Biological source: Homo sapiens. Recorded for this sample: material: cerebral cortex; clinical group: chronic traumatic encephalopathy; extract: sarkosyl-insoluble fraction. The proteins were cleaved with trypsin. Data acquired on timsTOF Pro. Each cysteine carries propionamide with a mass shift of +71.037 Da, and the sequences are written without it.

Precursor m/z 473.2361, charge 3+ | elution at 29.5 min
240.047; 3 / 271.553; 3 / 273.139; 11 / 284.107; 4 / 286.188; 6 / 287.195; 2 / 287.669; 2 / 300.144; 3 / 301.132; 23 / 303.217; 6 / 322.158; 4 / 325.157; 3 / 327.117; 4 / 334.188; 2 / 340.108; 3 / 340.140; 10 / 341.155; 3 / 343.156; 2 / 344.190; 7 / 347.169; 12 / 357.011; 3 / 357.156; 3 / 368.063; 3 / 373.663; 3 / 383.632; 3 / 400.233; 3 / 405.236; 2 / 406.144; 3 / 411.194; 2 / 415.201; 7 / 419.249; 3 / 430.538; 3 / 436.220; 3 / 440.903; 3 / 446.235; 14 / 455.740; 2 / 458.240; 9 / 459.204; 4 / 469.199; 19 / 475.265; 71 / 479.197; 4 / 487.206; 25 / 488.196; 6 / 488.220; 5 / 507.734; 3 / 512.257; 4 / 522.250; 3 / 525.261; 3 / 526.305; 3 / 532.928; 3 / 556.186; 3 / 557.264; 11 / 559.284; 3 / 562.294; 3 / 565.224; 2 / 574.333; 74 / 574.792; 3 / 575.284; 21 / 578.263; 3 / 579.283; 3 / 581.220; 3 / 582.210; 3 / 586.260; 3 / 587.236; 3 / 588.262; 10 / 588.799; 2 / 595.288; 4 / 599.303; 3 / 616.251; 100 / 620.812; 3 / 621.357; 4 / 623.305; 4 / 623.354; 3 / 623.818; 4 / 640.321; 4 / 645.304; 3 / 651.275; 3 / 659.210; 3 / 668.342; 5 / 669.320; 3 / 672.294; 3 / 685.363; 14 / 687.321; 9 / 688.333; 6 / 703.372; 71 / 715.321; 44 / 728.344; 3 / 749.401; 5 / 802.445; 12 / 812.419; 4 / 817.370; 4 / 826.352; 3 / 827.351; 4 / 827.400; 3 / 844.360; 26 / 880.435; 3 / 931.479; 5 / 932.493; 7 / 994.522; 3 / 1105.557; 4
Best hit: HYWEVEVGDRK [near certain]
Modified residues: none
Molecular formula: C64H92N18O19
Precursor error: +5.5 ppm
Cleavages seen: 7 of 10
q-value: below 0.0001
Measured neutral mass: 1416.686 Da
Residues the ladder does not order: H1-Y2, G8-D9, R10-K11
Assigned peaks: 273.139 is a2 | 286.188 is y2-NH3 | 287.669 is y5²⁺ | 301.132 is b2 | 303.217 is y2 | 400.233 is y3-H2O | 415.201 is internal-WEV | 458.240 is y4-NH3 | 469.199 is b3-H2O | 475.265 is y4 | 487.206 is b3 | 559.284 is y9²⁺ | 574.333 is y5 | 578.263 is internal-YWEV | 588.262 is a4 | 616.251 is b4 | 685.363 is y6-H2O | 687.321 is a5 | 703.372 is y6 | 715.321 is b5 | 802.445 is y7 | 826.352 is b6-H2O | 844.360 is b6 | 931.479 is y8